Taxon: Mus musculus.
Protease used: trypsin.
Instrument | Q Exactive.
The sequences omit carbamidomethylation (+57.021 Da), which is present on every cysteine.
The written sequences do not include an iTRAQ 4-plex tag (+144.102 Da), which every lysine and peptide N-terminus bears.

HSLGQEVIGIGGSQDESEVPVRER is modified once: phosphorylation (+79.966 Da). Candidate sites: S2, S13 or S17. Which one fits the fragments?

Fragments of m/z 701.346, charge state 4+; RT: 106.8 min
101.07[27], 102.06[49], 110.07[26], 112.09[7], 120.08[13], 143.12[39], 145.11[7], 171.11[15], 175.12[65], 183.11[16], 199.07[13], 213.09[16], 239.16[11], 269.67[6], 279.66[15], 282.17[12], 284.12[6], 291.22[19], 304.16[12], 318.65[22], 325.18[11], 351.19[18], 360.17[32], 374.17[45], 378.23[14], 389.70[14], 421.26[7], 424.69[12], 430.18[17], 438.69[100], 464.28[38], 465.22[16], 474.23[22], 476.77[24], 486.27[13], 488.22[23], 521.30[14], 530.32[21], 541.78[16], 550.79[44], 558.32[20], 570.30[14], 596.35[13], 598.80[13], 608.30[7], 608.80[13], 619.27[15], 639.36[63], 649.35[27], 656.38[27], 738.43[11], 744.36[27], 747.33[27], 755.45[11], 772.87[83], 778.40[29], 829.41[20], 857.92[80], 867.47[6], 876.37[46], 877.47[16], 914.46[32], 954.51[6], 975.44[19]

The observation of b6²⁺ at 438.69, y14²⁺ at 772.87 and y16²⁺ at 857.92 is consistent with S2 and inconsistent with S13. Placement on S2 fits b6²⁺ at 438.69, y14²⁺ at 772.87 and y16²⁺ at 857.92; placement on S17 does not. Localized to S2: HS(ph)LGQEVIGIGGSQDESEVPVRER.

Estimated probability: 99%
Assignments: immonium Q (101.07) | immonium E (102.06) | immonium H (110.07) | immonium R-NH3 (112.09) | internal LG-CO (143.12) | cleaved tag (145.11) | internal LG (171.11) | y1 (175.12) | b1 (282.17) | y2 (304.16) | b5-H3PO4²⁺ (325.18) | b2-H3PO4 (351.19) | b5²⁺ (374.17) | y6²⁺ (378.23) | b6-H3PO4²⁺ (389.70) | b6-NH3²⁺ (430.18) | b6²⁺ (438.69) | b3-H3PO4 (464.28) | y8²⁺ (486.27) | b7²⁺ (488.22) | b4-H3PO4 (521.30) | y9-H2O²⁺ (541.78) | y9²⁺ (550.79) | y10²⁺ (608.30) | b4 (619.27) | y5-NH3 (639.36) | b5-H3PO4 (649.35) | y5 (656.38) | y6-NH3 (738.43) | y13²⁺ (744.36) | b5 (747.33) | y6 (755.45) | y14²⁺ (772.87) | b6-H3PO4 (778.40) | y15²⁺ (829.41) | y16²⁺ (857.92) | y7-NH3 (867.47) | b6 (876.37) | b7-H3PO4 (877.47) | y17²⁺ (914.46) | y8-NH3 (954.51) | b7 (975.44)